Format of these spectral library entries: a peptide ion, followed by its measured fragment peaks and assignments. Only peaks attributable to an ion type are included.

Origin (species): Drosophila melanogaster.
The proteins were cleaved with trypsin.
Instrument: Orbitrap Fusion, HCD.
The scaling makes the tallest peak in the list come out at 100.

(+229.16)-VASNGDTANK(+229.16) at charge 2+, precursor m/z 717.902
230.1694 100 cleaved tag
301.2426 26 a1
329.2376 31 b1
372.2797 4 a2
376.2748 23 y1
400.2749 18 b2
459.3114 2 a3
473.2919 3 y2-17
487.3069 9 b3
490.3179 14 y2
561.3552 10 y3
573.3551 3 a4
601.3506 7 b4
658.3717 4 b5
662.4023 28 y4
708.8947 6 precursor-18(2+)
709.3867 10 precursor-17(2+)
773.3976 29 b6
777.4302 4 y5
834.4503 9 y6
846.4503 3 a7
874.4458 8 b7
945.4816 8 b8
948.4963 6 y7
1035.5247 12 y8
1059.5247 8 b9
1089.5353 3 y9-17
1106.5618 24 y9
Match confidence: 0.99

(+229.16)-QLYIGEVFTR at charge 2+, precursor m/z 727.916
112.0869 8 imm R-17
120.0805 51 imm F
136.0755 16 imm Y
158.0923 18 y1-17
175.1186 60 y1
230.1696 100 cleaved tag
286.1388 10 GEV internal
330.2333 21 a1
358.2283 30 b1
471.3135 19 b2
522.3027 19 y4
634.3765 25 b3
708.3653 18 y6
747.4597 15 b4
804.4776 16 b5
821.4501 12 y7
933.5211 51 b6
984.5158 15 y8
1097.6068 12 y9
Match confidence: 0.99

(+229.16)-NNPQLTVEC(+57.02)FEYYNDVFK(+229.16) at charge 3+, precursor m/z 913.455
120.0806 96 imm F
133.0430 32 imm C(cam)
136.0754 100 imm Y
173.1278 11 TV-28 internal
183.1121 12 TV-18 internal
201.1232 15 TV internal
229.1185 11 VE internal
230.0765 14 ND internal
230.1690 60 cleaved tag
272.0697 17 EC(+57.02)-18 internal
277.1176 24 FE internal
290.0800 14 EC(+57.02) internal
376.2756 64 y1
393.1382 13 YND internal
430.2625 18 a2
437.1487 25 EC(+57.02)F internal
440.2477 39 b2-18
458.2563 80 b2
523.3455 100 y2
566.1896 10 EC(+57.02)FE internal
622.4123 40 y3
655.3730 10 a4
683.3683 87 b4
737.4399 38 y4
768.4561 11 a5
796.4529 57 b5
851.4836 40 y5
879.4895 37 b6-18
897.4990 67 b6
978.5553 15 b7-18
996.5637 28 b7
997.5740 31 b7 M+1
1014.5460 31 y6
1125.6091 33 b8
1177.6063 28 y7
Match confidence: 0.99

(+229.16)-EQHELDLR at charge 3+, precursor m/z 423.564
110.0712 100 imm H
112.0869 4 imm R-17
158.0921 7 y1-17
175.1187 26 y1
201.1231 6 LD-28 internal
229.1182 3 LD internal
230.1696 14 cleaved tag
239.1134 2 HE-28 internal
249.0978 3 HE-18 internal
267.1082 3 HE internal
271.1763 8 y2-17
288.2025 69 y2
304.1552 4 b3-17(2+)
312.6682 13 b3(2+)
331.2167 8 a1
359.2123 28 b1
368.6764 2 b4-17(2+)
377.1897 8 b4(2+)
386.2025 1 y3-17
403.2293 7 y3
459.2761 14 a2
482.2404 1 b6-18(2+)
487.2709 50 b2
491.2444 2 b6(2+)
516.3134 10 y4
596.3347 4 a3
607.3050 1 b3-17
624.3297 6 b3
627.3465 3 y5-18
645.3553 11 y5
782.4122 2 y6
Match confidence: 0.99